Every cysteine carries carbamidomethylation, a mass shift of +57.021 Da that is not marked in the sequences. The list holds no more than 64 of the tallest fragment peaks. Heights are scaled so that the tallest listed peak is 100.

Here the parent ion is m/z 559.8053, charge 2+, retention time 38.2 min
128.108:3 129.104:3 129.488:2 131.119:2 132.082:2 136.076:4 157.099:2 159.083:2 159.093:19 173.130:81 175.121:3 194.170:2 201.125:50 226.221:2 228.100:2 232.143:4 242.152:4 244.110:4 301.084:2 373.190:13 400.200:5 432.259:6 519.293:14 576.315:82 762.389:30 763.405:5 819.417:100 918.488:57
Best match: SIVGWGSTVGR
Confidence: 99%
Calculated mass: 1117.5880 Da
Mass error: +7.2 ppm
Source protein: Mannose-1-phosphate guanylyltransferase regulatory subunit alpha (GMPPA, Q96IJ6)
Protein positions: 339-349
Order not shown by the fragments: S1-I2, T8-V9
Annotated peaks: [(129.104, "internal-VG-28"), (157.099, "internal-VG"), (159.093, "W immonium"), (173.130, "a2"), (175.121, "y1"), (201.125, "b2"), (232.143, "y2"), (244.110, "internal-GW"), (373.190, "y7-17^2"), (400.200, "internal-VGWG"), (432.259, "y4"), (519.293, "y5"), (576.315, "y6"), (762.389, "y7"), (819.417, "y8"), (918.488, "y9")]

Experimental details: The analysed material came from Homo sapiens. Method used for fragmentation: HCD.